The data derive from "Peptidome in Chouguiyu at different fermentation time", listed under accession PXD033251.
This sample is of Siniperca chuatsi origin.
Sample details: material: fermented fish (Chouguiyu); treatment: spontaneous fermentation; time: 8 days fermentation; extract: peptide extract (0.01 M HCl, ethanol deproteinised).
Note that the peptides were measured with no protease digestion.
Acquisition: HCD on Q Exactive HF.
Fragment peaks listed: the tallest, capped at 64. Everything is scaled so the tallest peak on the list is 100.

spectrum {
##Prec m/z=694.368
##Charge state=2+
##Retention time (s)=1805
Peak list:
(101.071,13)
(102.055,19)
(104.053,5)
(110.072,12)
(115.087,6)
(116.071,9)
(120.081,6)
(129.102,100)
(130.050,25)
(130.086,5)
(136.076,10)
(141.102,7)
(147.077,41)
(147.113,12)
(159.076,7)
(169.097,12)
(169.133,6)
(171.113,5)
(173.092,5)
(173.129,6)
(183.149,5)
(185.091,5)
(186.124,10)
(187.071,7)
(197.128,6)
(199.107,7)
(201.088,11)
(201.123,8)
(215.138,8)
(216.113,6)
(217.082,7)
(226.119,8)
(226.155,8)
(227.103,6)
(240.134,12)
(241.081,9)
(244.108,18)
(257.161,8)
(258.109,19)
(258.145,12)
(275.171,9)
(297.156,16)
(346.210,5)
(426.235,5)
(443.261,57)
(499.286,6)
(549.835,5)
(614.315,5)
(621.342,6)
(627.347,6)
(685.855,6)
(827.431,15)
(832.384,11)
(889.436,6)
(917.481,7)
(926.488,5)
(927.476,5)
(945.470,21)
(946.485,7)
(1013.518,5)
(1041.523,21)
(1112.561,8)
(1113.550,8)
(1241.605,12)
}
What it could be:
1. KGEAIDSMIPAQK - secure, 99%
Modified residues: none; Formula: C59H102N16O20S; Cleavages seen: 8 of 12; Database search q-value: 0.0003; Protein: creatine kinase (C7ASM1); Protein positions: 369-381; Neutral mass: 1386.721 Da
Peak annotations: 147.113: y(1), 275.171: y(2), 346.210: y(3), 443.261: y(4), 889.436: y(8), 186.124: b(2), 499.286: b(5), 614.315: b(6), 832.384: b(8), 945.470: b(9), 1113.550: b(11), 1241.605: b(12), 129.102: y(1)-H2O, 130.086: y(1)-NH3, 257.161: y(2)-H2O, 258.145: y(2)-NH3, 426.235: y(4)-NH3, 169.097: b(2)-NH3, 297.156: b(3)-H2O, 917.481: a(9), 685.855: precursor-NH3^2, 258.109: int. GEA, 101.071: Q immonium, 102.055: E immonium, 104.053: M immonium